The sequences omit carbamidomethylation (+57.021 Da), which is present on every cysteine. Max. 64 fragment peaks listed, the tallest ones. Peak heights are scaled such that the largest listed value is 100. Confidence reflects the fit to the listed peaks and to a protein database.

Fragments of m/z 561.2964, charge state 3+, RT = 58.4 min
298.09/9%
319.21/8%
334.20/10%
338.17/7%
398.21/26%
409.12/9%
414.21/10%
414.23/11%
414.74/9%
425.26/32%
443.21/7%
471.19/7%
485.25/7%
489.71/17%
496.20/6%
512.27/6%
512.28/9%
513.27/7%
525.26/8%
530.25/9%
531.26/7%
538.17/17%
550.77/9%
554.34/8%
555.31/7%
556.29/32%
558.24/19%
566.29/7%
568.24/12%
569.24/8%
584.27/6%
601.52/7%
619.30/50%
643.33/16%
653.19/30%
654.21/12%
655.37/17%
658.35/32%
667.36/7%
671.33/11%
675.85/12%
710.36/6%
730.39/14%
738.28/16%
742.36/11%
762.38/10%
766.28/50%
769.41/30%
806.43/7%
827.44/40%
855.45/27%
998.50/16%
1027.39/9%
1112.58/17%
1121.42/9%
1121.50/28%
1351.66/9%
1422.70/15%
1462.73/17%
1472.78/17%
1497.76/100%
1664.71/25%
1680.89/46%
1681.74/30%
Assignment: AIFLHCLPAFHDLK
Confidence in the match: very high, 99%
Runners-up: -
Elemental formula: C80H120N20O18S
Precursor mass error: -8.1 ppm
Matched intensity: 28%
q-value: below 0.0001
Fragment matches: y7²⁺ at 414.23, b9²⁺ at 512.27, y4 at 512.28, y9²⁺ at 550.77, y10²⁺ at 619.30, y11²⁺ at 675.85, y6 at 730.39, b6 at 742.36, y7 at 827.44, b7 at 855.45, b12 at 1422.70, y12 at 1497.76

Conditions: Enzyme used for proteolysis: trypsin.